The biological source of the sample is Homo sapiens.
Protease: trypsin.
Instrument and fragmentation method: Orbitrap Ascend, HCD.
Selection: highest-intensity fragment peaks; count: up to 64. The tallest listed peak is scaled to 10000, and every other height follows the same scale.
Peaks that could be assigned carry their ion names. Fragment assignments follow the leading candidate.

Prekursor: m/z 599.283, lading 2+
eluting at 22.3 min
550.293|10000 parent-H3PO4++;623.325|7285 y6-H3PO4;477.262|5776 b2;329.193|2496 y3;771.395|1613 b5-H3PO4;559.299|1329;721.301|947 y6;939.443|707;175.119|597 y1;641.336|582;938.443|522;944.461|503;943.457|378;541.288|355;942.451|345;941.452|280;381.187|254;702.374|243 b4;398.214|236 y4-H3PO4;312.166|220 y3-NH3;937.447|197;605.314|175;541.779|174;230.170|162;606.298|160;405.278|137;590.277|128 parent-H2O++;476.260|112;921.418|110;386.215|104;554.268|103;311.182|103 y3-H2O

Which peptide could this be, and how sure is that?
[TMTpro]-GDPQS[Phospho]PGR
Reliability: 0.99

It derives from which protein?
NHS-like protein 1 (NHSL1, Q5SYE7), residues 466 to 473.

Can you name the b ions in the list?
b2 and b4.

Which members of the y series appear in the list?
y1, y3 and y6.